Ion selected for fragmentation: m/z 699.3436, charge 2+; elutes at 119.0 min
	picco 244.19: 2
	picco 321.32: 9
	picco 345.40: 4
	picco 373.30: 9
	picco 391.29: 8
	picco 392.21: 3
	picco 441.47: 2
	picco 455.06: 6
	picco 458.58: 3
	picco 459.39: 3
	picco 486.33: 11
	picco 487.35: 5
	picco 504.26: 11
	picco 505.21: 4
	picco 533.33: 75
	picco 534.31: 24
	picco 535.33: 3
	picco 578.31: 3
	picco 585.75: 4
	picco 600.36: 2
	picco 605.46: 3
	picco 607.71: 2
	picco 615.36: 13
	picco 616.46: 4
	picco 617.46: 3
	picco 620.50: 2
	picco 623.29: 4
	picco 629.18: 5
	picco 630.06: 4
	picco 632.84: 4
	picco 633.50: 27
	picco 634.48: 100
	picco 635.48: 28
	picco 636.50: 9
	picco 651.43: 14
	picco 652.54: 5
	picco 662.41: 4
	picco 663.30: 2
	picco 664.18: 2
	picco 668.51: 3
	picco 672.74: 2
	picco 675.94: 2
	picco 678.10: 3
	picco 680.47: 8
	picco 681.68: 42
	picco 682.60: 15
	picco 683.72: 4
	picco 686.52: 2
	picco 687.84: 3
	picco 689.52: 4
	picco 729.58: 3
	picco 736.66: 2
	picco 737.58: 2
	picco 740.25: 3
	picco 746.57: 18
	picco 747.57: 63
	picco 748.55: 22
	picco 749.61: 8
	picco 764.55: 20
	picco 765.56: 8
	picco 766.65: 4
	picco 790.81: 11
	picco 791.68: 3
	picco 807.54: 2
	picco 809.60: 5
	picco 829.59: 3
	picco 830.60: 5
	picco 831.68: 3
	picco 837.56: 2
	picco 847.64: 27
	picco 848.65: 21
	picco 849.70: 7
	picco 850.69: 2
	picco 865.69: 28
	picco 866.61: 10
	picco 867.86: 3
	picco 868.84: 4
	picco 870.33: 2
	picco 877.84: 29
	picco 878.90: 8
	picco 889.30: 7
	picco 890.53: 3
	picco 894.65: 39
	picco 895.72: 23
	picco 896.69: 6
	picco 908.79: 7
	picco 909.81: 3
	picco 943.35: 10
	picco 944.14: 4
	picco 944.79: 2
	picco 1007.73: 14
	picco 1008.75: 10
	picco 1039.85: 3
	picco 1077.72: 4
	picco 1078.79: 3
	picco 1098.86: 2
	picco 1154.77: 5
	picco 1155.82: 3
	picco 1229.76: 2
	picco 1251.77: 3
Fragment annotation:
y2	321.32
y4	533.33
y5	634.48
y6	747.57
y7	894.65
y8	1007.73
y9	1154.77
b2	244.19
b3	391.29
b5	651.43
b6	764.55
b7	865.69
b9	1077.72
y6-H2O	729.58
b3-H2O	373.30
b4-H2O	486.33
b5-H2O	633.50
b6-H2O	746.57
b7-H2O	847.64
b3 M+1	392.21
y4 M+1	534.31
y5 M+1	635.48
b5 M+1	652.54
y6 M+1	748.55
b6 M+1	765.56
b7 M+1	866.61
y7 M+1	895.72
y8 M+1	1008.75
b9 M+1	1078.79
y9 M+1	1155.82
Match: ENFLFLTPDC(pam)K
Assignment confidence: likely
Neutral mass: 1396.673 Da

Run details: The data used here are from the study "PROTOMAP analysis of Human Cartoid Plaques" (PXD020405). The origin of the sample is Homo sapiens. Sample details: material: carotid atherosclerotic plaque tissue; clinical group: carotid atherosclerosis; method: SDS-PAGE in-gel tryptic digest, label-free LC-MS/MS; fraction: gel band 9. Protease: trypsin. The fragmentation method was CID. Fragment m/z values are accurate only to about 0.5.